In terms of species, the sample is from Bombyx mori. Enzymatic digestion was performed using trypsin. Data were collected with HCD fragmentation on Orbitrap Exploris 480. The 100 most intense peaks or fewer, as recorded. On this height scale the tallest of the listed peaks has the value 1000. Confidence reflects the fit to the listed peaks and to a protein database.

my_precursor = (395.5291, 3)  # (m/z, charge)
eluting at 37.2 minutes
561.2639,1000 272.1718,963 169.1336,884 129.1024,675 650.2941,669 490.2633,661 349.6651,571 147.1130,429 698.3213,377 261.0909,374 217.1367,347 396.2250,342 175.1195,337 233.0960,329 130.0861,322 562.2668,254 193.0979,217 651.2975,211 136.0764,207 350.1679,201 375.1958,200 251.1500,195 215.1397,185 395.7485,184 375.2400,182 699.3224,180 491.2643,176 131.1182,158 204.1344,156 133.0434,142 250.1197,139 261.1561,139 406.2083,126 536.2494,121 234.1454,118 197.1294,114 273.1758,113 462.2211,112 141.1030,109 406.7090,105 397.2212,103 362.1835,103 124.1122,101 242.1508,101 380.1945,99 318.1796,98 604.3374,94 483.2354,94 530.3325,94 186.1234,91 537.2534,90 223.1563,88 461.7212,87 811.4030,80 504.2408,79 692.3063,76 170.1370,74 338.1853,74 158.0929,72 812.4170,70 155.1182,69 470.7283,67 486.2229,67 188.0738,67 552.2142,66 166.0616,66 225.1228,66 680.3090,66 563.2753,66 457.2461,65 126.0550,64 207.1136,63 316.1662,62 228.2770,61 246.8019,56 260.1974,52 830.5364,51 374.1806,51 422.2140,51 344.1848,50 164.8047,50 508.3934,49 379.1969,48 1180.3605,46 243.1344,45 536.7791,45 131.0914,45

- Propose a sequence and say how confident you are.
  LMELHGEGGGGK, firm

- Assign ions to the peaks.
  m/z 147.1130: y(1)
m/z 204.1344: y(2)
m/z 261.1561: y(3)
m/z 318.1796: y(4)
m/z 375.1958: y(5)
m/z 504.2408: y(6)
m/z 561.2639: y(7)
m/z 698.3213: y(8)
m/z 349.6651: y(8)++
m/z 811.4030: y(9)
m/z 406.2083: y(9)++
m/z 470.7283: y(10)++
m/z 536.2494: y(11)++
m/z 129.1024: y(1)-H2O
m/z 130.0861: y(1)-NH3
m/z 186.1234: y(2)-H2O
m/z 680.3090: y(8)-H2O
m/z 461.7212: y(10)-H2O++
m/z 217.1367: a(2)
m/z 362.1835: int. ELH-H2O
m/z 380.1945: int. ELH
m/z 131.0914: y(1)-NH3 isotope
m/z 350.1679: y(8)++ isotope
m/z 406.7090: y(9)++ isotope
m/z 562.2668: y(7) isotope
m/z 563.2753: y(7) 2nd isotope
m/z 699.3224: y(8) isotope

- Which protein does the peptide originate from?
  Small ribosomal subunit protein eS1 (Q64FN2), residues 231 to 242.

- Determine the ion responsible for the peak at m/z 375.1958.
  m/z 375.1958, ion y(5), the last 5 residues (GGGGK), charge 1+.

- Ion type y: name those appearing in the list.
  y1, y2, y3, y4, y5, y6, y7, y8, y9, y10 and y11.

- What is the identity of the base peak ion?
  The peak at m/z 561.2639 is assigned to y(7), which represents the last 7 residues (GEGGGGK), charge 1+.